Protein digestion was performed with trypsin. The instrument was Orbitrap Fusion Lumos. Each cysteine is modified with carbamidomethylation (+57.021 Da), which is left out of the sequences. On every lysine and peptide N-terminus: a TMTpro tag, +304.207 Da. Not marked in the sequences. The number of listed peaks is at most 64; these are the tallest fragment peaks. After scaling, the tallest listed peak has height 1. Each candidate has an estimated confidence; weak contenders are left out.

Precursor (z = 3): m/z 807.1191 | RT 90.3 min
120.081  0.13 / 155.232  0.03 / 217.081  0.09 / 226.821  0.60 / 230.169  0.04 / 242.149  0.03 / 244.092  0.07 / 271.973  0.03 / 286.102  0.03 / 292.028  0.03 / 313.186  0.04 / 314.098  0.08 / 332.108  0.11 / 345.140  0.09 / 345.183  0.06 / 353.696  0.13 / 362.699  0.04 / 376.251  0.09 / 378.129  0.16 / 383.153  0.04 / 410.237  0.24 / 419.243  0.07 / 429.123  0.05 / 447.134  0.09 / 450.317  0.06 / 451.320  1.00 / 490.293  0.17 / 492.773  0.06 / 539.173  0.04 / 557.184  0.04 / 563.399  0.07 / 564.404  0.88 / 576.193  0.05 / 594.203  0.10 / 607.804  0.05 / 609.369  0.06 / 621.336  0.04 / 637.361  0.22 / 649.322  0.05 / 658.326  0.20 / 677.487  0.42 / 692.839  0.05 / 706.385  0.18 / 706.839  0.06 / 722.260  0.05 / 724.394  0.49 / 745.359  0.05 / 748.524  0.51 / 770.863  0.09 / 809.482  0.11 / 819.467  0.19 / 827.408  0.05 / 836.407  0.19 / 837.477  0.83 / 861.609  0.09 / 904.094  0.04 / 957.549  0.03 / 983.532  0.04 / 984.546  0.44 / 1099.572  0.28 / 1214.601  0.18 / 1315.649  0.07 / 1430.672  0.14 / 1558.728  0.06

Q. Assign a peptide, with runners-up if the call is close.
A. ANFSLFDDTDQLALLK
Confidence: secure, 99%

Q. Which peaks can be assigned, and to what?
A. 451.32 y1, 564.40 y2, 677.49 y3, 748.52 y4, 861.61 y5, 376.25 b1, 490.29 b2, 637.36 b3, 724.39 b4, 837.48 b5, 984.55 b6, 1099.57 b7, 1214.60 b8, 1315.65 b9, 1430.67 b10, 1558.73 b11, 706.39 b4-H2O, 819.47 b5-H2O, 609.37 a3, 809.48 a5, 217.08 internal DT, 242.15 internal QL, 244.09 internal DQ, 313.19 internal QLA, 314.10 internal DDT-H2O, 332.11 internal DDT, 345.14 internal TDQ, 378.13 internal FDD, 447.13 internal DDTD, 120.08 F immonium

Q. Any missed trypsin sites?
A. No missed cleavages.

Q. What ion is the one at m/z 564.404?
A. m/z 564.404 = y2; the last 2 residues (LK), charge 1+.